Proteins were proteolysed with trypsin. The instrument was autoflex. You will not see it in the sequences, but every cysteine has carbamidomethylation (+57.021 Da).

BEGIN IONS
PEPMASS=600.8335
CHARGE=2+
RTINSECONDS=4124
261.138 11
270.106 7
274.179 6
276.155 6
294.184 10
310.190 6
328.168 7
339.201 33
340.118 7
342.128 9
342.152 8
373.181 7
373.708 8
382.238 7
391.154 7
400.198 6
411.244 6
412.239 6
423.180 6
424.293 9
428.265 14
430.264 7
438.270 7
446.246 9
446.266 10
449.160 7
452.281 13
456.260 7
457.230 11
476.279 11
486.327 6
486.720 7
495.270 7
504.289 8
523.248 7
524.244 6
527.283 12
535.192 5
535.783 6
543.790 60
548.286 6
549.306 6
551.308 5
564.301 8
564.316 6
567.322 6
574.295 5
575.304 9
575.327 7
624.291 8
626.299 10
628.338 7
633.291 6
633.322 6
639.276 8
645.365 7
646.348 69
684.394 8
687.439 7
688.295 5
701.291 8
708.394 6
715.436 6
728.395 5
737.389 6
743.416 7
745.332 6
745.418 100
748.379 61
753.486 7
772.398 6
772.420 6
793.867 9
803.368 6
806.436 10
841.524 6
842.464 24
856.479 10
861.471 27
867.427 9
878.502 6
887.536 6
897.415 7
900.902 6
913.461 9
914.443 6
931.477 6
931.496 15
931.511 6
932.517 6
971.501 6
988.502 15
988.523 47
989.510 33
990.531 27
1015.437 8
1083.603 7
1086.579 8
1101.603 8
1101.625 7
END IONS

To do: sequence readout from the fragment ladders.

The precursor ion (m/z 600.8335, charge 2+) has a neutral mass of 1199.652 Da.

From a start of water plus a proton (19.018), the y ions read from the C-terminal end:
y? 446.266: +427.248 = an unresolved gap
y? 575.304: +129.038 = E
y? 646.348: +71.044 = A
y? 745.418: +99.070 = V
y? 931.496: +186.078 = W
y? 988.523: +57.027 = G
y? 1101.603: +113.080 = L/I
End of the y ladder to MH+: 99.06 = V

Reading, N- to C-terminus: VLGWVAE[427.248] (unresolved stretches are given as masses). L = Leu or Ile.

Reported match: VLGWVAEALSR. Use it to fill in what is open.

ALSR accounts for the 427.248 gap (calc. 427.254).
Whole peptide: calculated 1199.666 Da, measured 1199.652.

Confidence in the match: near certain, 99%
Labelled peaks: [(446.27, "y(4)"), (575.30, "y(5)"), (646.35, "y(6)"), (745.42, "y(7)"), (931.50, "y(8)"), (988.52, "y(9)"), (1101.60, "y(10)"), (551.31, "y(10) 2+"), (456.26, "b(4)"), (428.27, "y(4)-H2O"), (628.34, "y(6)-H2O"), (728.40, "y(7)-NH3"), (971.50, "y(9)-NH3"), (1083.60, "y(10)-H2O"), (737.39, "b(7)-H2O")]